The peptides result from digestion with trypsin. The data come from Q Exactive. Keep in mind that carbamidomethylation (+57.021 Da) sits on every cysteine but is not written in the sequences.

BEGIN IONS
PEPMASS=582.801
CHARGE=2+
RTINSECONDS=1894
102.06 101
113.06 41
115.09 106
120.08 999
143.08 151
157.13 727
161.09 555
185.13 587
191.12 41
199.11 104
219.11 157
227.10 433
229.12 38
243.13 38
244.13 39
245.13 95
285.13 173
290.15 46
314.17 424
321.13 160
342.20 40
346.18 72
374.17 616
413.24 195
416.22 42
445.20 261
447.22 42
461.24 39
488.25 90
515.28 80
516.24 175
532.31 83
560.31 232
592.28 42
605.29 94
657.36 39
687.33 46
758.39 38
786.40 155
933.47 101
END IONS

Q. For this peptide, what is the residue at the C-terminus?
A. Alanine, symbol A.

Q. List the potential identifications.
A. ALEVFPEFAAA (99%)

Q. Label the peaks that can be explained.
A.
y2 161.09
y6 605.29
b2 185.13
b3 314.17
b4 413.24
b5 560.31
b6 657.36
b7 786.40
b8 933.47
y2-H2O 143.08
a2 157.13
a5 532.31
int(FA-CO) 191.12
int(PE-CO) 199.11
int(FA) 219.11
int(PE) 227.10
int(EV) 229.12
int(LE) 243.13
int(FP) 245.13
int(FAA) 290.15
int(LEV) 342.20
int(FPE) 374.17
int(PEFA) 445.20
int(PEFAA) 516.24
imm E 102.06
imm F 120.08

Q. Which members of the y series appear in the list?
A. y2 and y6.

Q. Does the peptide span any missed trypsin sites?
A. No, none.